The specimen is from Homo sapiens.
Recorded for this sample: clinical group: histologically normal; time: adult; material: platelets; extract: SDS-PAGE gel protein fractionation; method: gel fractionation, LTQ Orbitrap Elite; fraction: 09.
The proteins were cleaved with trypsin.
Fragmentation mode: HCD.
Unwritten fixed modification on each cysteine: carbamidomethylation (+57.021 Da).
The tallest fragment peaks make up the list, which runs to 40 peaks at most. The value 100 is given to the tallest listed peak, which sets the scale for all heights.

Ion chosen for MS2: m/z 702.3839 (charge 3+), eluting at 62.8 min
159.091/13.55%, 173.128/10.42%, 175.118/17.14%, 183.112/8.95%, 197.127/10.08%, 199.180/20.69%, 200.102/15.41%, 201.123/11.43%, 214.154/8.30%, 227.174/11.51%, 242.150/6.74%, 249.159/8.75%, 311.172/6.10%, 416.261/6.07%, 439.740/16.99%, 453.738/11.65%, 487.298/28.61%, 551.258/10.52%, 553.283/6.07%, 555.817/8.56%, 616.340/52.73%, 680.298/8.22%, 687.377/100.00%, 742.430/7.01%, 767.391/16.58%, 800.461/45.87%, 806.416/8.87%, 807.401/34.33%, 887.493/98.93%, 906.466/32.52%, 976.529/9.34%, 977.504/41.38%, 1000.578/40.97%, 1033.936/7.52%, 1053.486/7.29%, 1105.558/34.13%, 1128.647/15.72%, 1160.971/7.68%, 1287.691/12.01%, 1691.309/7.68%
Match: ILEAHQN[Deamidated]VAQLSLAEAQLR
Chance of being right: 65%
Close rivals: ILEAHQ[Deamidated]NVAQLSLAEAQLR (30%)
From protein: Fermitin family homolog 3 (FERMT3, Q86UX7)
Protein positions: 524-542
Observed mass: 2104.130 Da
Interpreted peaks under the best match:
- 175.118: y1
- 416.261: y3
- 487.298: y4
- 616.340: y5
- 687.377: y6
- 800.461: y7
- 887.493: y8
- 1000.578: y9
- 227.174: b2
- 807.401: b7
- 906.466: b8
- 453.738: b8 2+
- 977.504: b9
- 1105.558: b10
- 553.283: b10 2+
- 555.817: y10-H2O 2+
- 199.180: a2
- 173.128: internal LS-CO
- 183.112: internal LS-H2O
- 200.102: internal AQ
- 201.123: internal LS
- 214.154: internal QL-CO
- 242.150: internal QL